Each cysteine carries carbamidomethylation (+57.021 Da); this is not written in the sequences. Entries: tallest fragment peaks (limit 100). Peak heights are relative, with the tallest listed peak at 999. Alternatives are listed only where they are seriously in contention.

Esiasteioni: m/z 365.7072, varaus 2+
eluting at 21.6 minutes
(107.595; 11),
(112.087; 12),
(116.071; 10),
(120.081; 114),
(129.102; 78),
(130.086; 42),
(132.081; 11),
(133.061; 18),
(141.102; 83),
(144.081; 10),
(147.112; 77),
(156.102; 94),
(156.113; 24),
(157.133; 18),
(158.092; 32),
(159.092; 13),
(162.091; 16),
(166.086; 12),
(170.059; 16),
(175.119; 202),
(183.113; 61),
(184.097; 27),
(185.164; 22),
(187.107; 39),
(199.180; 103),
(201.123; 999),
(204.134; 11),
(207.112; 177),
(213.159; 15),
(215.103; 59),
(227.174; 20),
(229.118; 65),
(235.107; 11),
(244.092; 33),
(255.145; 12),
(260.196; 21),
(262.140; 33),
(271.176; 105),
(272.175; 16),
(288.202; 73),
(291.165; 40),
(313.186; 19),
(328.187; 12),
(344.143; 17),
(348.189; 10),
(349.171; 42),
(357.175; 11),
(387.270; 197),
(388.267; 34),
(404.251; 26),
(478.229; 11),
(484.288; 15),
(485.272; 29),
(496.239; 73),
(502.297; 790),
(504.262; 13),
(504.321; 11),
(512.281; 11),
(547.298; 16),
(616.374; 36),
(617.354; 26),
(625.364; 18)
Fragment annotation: 147.112 -> y1, 260.196 -> y2, 502.297 -> y5, 229.118 -> b2, 357.175 -> b3, 129.102 -> y1-18, 130.086 -> y1-17, 485.272 -> y5-17, 201.123 -> a2
Best hit: DLQGGIK - low, 45% or DINGAIK - very low, 35% or none of these - very low, 20%
Different peptides fit this precursor.
Neutral mass: 729.400 Da

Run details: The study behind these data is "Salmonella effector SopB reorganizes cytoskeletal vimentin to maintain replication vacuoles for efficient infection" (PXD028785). The specimen is from Homo sapiens. Conditions of this sample: material: cell lysate; extract: anti-vimentin immunoprecipitation. The protease here was trypsin. Instrument = Q Exactive HF; fragmentation = HCD.